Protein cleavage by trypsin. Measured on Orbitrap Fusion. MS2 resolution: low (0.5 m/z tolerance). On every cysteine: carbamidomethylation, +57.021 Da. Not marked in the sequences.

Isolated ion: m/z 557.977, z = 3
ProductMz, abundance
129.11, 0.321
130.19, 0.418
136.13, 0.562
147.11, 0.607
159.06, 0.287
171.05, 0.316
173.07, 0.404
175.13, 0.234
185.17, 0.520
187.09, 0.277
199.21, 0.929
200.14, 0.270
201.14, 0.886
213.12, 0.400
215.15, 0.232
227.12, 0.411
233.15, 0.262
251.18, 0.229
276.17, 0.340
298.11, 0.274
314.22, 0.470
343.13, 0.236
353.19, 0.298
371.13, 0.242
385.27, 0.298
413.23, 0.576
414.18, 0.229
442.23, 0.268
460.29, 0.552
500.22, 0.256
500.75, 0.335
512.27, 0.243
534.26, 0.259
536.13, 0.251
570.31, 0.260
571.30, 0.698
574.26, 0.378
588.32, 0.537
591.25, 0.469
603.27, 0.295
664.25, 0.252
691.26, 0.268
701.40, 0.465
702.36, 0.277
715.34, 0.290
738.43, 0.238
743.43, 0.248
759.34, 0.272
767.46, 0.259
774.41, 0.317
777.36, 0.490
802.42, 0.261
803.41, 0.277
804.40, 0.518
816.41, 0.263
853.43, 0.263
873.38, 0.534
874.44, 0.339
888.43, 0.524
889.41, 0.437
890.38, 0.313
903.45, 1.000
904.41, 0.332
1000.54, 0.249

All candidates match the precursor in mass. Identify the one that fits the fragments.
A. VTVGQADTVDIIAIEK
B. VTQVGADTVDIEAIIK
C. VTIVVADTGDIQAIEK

Candidate C. Ion matches (b and y): 4 for A, 4 for B and 11 for C.

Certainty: 99%
Marked peaks: 129.11 = y1-18, 147.11 = y1, 173.07 = a2, 201.14 = b2, 276.17 = y2, 314.22 = b3, 385.27 = a4, 413.23 = b4, 442.23 = y4-18, 460.29 = y4, 512.27 = b5, 570.31 = y5-18, 588.32 = y5, 701.40 = y6, 702.36 = y6+i, 816.41 = y7, 873.38 = y8, 874.44 = y8+i